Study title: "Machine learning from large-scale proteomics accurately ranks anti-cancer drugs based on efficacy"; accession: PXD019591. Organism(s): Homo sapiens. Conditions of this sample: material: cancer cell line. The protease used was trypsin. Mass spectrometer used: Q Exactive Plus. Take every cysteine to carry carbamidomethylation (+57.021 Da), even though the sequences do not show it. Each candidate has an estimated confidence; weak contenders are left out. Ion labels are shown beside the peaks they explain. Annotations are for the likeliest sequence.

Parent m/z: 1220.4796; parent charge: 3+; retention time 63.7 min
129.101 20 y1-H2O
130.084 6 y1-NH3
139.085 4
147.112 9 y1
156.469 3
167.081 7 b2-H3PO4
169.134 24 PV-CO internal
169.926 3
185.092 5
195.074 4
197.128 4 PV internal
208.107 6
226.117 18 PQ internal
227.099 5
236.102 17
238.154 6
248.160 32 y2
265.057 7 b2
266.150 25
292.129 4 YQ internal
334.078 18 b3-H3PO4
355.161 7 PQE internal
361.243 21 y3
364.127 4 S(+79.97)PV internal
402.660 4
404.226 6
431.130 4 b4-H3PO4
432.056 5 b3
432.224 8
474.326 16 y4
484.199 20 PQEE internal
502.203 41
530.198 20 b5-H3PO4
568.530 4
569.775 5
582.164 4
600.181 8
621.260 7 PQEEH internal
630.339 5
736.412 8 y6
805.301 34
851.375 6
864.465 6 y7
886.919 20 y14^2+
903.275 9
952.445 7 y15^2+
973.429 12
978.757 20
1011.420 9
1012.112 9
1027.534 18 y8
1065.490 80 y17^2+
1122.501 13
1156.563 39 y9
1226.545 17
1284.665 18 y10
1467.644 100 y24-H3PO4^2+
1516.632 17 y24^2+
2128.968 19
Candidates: {"S(+79.97)PS(+79.97)PVPQEEHS(+79.97)DPEMTEEEKEYQMMLLTK": "95%"}
Calculated monoisotopic mass: 3658.4245 Da; Mass error: -2.0 ppm; Intensity explained: 65%; Protein match: Arginine/serine-rich protein PNISR (PNISR, Q8TF01); Precursor neutral mass: 3658.417 Da